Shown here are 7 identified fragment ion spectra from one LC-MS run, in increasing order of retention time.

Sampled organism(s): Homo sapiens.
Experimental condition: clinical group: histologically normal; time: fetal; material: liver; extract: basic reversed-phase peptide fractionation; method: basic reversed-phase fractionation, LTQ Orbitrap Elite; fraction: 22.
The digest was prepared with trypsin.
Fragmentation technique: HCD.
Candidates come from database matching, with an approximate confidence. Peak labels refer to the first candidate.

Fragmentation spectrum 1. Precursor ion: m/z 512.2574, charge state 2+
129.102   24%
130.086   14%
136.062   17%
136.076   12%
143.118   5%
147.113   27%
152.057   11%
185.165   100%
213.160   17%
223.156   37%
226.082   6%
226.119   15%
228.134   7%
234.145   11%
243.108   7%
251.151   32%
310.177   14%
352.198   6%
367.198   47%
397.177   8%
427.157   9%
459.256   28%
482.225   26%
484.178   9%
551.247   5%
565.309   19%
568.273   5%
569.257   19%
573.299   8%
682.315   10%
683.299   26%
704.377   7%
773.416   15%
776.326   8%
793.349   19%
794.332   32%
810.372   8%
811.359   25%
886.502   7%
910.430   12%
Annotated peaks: 147.113 -> y1 | 310.177 -> y2 | 367.198 -> y3 | 482.225 -> y4 | 569.257 -> y5 | 683.299 -> y6 | 811.359 -> y7 | 910.430 -> y8 | 213.160 -> b2 | 129.102 -> y1-18 | 130.086 -> y1-17 | 551.247 -> y5-18 | 793.349 -> y7-18 | 794.332 -> y7-17 | 397.177 -> y7-18^2+ | 185.165 -> a2 | 228.134 -> VQ internal | 243.108 -> QN internal | 136.076 -> imm(Y)
Candidate sequences:
* IVQNSN[+0.9840]GYK (prob. 0.98)
Taxon: Homo sapiens

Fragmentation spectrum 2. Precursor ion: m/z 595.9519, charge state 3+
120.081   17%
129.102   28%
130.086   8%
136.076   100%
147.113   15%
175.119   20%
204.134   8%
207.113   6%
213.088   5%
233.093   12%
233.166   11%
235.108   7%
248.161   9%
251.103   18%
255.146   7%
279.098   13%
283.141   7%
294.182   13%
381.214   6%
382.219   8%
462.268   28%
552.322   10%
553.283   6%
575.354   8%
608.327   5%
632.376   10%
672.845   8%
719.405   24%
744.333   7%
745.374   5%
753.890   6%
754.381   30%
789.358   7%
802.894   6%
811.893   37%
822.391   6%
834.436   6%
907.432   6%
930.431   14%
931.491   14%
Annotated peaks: 175.119 -> y1 | 462.268 -> y4 | 575.354 -> y5 | 632.376 -> y6 | 719.405 -> y7 | 834.436 -> y8 | 931.491 -> y9 | 608.327 -> y11^2+ | 672.845 -> y12^2+ | 754.381 -> y13^2+ | 811.893 -> y14^2+ | 279.098 -> b2 | 745.374 -> y13-18^2+ | 802.894 -> y14-18^2+ | 251.103 -> a2 | 213.088 -> PD internal | 382.219 -> RQP internal | 136.076 -> imm(Y)
Candidate sequences:
* YDYQ[+0.9840]RQPDSGISSIR (prob. 0.95)
* YDYQRQ[+0.9840]PDSGISSIR (prob. 0.05)
Localization is not certain.
Taxon: Homo sapiens

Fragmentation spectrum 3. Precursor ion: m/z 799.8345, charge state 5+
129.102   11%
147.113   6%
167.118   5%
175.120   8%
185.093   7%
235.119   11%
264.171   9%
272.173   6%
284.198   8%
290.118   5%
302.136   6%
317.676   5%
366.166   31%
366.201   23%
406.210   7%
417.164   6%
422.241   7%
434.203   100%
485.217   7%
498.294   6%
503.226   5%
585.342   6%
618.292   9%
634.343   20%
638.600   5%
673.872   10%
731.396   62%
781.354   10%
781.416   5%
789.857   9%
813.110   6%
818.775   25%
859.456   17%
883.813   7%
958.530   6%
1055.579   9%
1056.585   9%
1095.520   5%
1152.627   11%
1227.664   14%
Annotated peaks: 175.120 -> y1 | 272.173 -> y2 | 634.343 -> y5 | 317.676 -> y5^2+ | 731.396 -> y6 | 366.201 -> y6^2+ | 859.456 -> y7 | 958.530 -> y8 | 1055.579 -> y9 | 1152.627 -> y10 | 673.872 -> y12^2+ | 284.198 -> b3 | 498.294 -> b5 | 1227.664 -> b22^2+ | 818.775 -> b22^3+ | 185.093 -> PS internal | 235.119 -> HP internal | 422.241 -> PPVQ internal | 585.342 -> PPPPPV internal | 1056.585 -> y9 isotope
Candidate sequences:
* GLLVDRPSETKTEEQGIPRPLHPPPPPPVQPPQHPR via the M+1 peak (prob. 0.90)
Taxon: Homo sapiens

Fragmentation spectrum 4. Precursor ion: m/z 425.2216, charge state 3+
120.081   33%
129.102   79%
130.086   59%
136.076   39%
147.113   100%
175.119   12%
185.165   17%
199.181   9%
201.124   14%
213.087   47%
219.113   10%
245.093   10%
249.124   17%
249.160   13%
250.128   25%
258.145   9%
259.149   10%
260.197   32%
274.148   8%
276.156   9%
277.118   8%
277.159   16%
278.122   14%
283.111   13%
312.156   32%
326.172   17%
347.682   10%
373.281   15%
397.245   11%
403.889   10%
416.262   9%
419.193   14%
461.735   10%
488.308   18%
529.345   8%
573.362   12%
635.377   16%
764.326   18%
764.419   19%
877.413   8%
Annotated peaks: 147.113 -> y1 | 260.197 -> y2 | 373.281 -> y3 | 488.308 -> y4 | 635.377 -> y5 | 764.419 -> y6 | 129.102 -> y1-18 | 130.086 -> y1-17 | 283.111 -> a2 | 403.889 -> precursor-64^3+ | 249.124 -> EF-28 internal | 258.145 -> KE internal | 277.118 -> EF internal | 120.081 -> imm(F) | 136.076 -> imm(Y)
Candidate sequences:
* M[+15.9949]YAKEFDLLK (prob. 0.99)
Taxon: Homo sapiens

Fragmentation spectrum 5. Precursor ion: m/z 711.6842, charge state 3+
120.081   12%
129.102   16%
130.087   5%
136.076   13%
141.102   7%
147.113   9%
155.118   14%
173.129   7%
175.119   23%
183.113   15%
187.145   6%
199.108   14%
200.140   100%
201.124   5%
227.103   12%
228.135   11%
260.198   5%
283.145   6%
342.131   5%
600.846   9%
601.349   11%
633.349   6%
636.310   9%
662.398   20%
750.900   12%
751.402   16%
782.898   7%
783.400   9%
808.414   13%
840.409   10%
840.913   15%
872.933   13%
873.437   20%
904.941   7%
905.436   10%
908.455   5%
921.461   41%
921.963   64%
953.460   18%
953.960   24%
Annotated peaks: 175.119 -> y1 | 662.398 -> y5 | 782.898 -> y13^2+ | 840.409 -> y14^2+ | 904.941 -> y15^2+ | 953.460 -> y16^2+ | 228.135 -> b2 | 750.900 -> y13-64^2+ | 808.414 -> y14-64^2+ | 872.933 -> y15-64^2+ | 921.461 -> y16-64^2+ | 200.140 -> a2 | 342.131 -> PED internal | 120.081 -> imm(F) | 751.402 -> y13-64^2+ isotope | 783.400 -> y13^2+ isotope | 840.913 -> y14^2+ isotope | 873.437 -> y15-64^2+ isotope | 905.436 -> y15^2+ isotope | 921.963 -> y16-64^2+ isotope | 953.960 -> y16^2+ isotope
Candidate sequences:
* NIPEDNADM[+15.9949]ARLDFNLIR (prob. 0.90)
Taxon: Homo sapiens

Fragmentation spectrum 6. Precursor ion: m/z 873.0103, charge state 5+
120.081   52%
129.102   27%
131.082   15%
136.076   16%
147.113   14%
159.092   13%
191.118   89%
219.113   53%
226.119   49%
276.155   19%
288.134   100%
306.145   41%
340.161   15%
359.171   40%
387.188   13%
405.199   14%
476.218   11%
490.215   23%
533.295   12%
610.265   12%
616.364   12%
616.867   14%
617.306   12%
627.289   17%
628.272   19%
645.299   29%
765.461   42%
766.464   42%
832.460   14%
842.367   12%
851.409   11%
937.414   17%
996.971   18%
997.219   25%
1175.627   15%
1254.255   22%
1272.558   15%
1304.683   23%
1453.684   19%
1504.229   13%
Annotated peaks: 147.113 -> y1 | 276.155 -> y2 | 405.199 -> y3 | 533.295 -> y4 | 832.460 -> y6 | 1175.627 -> y9 | 1304.683 -> y10 | 1453.684 -> y25^2+ | 219.113 -> b2 | 306.145 -> b3 | 129.102 -> y1-18 | 387.188 -> y3-18 | 288.134 -> b3-18 | 359.171 -> b4-18 | 191.118 -> a2 | 226.119 -> PQ internal | 340.161 -> PQN internal | 120.081 -> imm(F) | 136.076 -> imm(Y) | 159.092 -> imm(W)
Candidate sequences:
* AFSAPQNSESQAHVSGGGDDSSRPTVWYHETLEWLKEEK via the M+1 peak (prob. 0.90)
Taxon: Homo sapiens

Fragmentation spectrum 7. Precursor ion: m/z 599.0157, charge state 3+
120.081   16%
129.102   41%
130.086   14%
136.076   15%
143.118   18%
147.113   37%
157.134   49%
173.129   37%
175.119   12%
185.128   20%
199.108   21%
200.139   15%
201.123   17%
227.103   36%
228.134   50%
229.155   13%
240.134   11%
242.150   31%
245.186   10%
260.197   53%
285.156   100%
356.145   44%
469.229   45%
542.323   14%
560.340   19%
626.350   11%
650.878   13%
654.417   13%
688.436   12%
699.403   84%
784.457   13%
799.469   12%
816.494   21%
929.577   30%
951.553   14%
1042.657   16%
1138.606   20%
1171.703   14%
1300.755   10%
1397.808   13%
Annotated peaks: 147.113 -> y1 | 260.197 -> y2 | 560.340 -> y5 | 688.436 -> y6 | 816.494 -> y7 | 929.577 -> y8 | 1042.657 -> y9 | 1171.703 -> y10 | 1300.755 -> y11 | 650.878 -> y11^2+ | 1397.808 -> y12 | 699.403 -> y12^2+ | 784.457 -> y14^2+ | 228.134 -> b2 | 285.156 -> b3 | 129.102 -> y1-18 | 130.086 -> y1-17 | 799.469 -> y7-17 | 200.139 -> a2 | 199.108 -> PE-28 internal | 227.103 -> PE internal | 242.150 -> IQ internal | 356.145 -> PEE internal | 469.229 -> LPEE internal
Candidate sequences:
* [+43.0058]-AIGLPEELIQKGKDIK (prob. 0.99)
Taxon: Homo sapiens